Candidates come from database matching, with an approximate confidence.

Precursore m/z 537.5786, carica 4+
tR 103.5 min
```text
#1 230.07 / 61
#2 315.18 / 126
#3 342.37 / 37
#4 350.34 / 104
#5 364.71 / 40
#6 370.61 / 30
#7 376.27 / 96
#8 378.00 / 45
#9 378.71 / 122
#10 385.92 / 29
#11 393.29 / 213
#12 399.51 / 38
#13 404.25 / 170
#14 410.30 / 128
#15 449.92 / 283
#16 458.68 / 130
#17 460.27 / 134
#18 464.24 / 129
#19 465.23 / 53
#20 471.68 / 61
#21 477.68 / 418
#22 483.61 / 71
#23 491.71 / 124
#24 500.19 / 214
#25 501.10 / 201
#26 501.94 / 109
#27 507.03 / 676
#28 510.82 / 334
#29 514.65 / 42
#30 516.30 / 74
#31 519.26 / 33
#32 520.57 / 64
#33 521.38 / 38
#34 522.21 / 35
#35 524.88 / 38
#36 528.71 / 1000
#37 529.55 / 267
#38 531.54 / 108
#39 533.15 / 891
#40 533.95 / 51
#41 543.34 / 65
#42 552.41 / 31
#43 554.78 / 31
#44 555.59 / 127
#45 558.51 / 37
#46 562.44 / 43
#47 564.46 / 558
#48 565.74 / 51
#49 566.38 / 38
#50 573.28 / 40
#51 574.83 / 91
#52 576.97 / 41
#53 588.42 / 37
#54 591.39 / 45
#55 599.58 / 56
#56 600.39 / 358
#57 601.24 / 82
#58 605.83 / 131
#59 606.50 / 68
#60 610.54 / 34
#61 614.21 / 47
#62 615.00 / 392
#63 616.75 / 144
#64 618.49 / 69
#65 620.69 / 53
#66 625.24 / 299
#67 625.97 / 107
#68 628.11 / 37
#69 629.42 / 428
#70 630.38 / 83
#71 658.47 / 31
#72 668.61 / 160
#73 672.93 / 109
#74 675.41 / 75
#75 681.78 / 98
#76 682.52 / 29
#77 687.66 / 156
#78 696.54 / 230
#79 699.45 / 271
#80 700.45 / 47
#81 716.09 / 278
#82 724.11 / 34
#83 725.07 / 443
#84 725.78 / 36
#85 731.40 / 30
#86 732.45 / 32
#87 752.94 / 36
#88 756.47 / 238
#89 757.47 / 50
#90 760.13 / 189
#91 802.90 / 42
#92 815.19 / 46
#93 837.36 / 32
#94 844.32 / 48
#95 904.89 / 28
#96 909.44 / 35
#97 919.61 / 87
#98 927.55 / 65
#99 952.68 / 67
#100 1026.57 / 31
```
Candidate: (+229.16)-SLIGVGYTQTLRPGVK(+229.16)
ID confidence: confident, 99%
Also possible: n/a
Formula: C92[13C]8H169N23[15N]2O26
Theoretical neutral mass: 2146.2880 Da
Precursor mass error: -1.2 ppm
Backbone bonds with an ion: 11 of 15
Protein: Non-selective voltage-gated ion channel VDAC2 (VDAC2, P45880)
Taxon: Homo sapiens
Order taken from the database: S1-I3, P13-V15
Ion assignments:
376.27,y1
629.42,y4
315.18,y4 2+
393.29,y5 2+
449.92,y6 2+
564.46,y8 2+
615.00,y9 2+
696.54,y10 2+
725.07,y11 2+
543.34,b3
600.39,b4
699.45,b5
756.47,b6
919.61,b7
510.82,b8 2+
574.83,b9 2+
625.24,b10 2+
681.78,b11 2+
760.13,b12 2+
716.09,y11-H2O 2+
672.93,b11-H2O 2+
533.15,parent-H2O 4+
601.24,b4 isotope
630.38,y4 isotope
700.45,b5 isotope
757.47,b6 isotope

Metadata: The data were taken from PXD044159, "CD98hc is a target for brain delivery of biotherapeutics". The sample was sourced from Homo sapiens. The proteins had been digested by trypsin. Fragmentation was carried out by CID, with Orbitrap Fusion as the instrument. Fragment masses are of low resolution, good to about 0.5 m/z.